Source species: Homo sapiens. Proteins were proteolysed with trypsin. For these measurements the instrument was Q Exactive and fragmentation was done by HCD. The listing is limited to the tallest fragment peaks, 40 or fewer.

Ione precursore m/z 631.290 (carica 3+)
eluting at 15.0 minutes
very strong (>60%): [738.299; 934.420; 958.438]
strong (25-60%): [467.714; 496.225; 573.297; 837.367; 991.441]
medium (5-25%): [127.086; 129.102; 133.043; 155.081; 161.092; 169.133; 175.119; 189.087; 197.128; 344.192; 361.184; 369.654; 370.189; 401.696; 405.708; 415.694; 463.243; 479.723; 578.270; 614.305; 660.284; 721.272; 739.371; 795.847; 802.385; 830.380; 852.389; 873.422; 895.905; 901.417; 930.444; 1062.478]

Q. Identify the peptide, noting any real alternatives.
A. {"TSIRDPC[Carbamidomethyl]AGPVC[Carbamidomethyl]DC[Carbamidomethyl]KR": "secure, 99%"}

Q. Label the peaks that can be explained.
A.
175.119 y1
463.243 y3
578.270 y4
738.299 y5
369.654 y5^2
837.367 y6
934.420 y7
467.714 y7^2
991.441 y8
496.225 y8^2
1062.478 y9
660.284 y11^2
795.847 y13^2
852.389 y14^2
895.905 y15^2
189.087 b2
573.297 b5
830.380 b7
415.694 b7^2
901.417 b8
958.438 b9
479.723 b9^2
721.272 y5-NH3
161.092 a2
802.385 a7
873.422 a8
930.444 a9
127.086 GP-CO internal
155.081 GP internal
169.133 PV-CO internal
197.128 PV internal
133.043 C(cam) immonium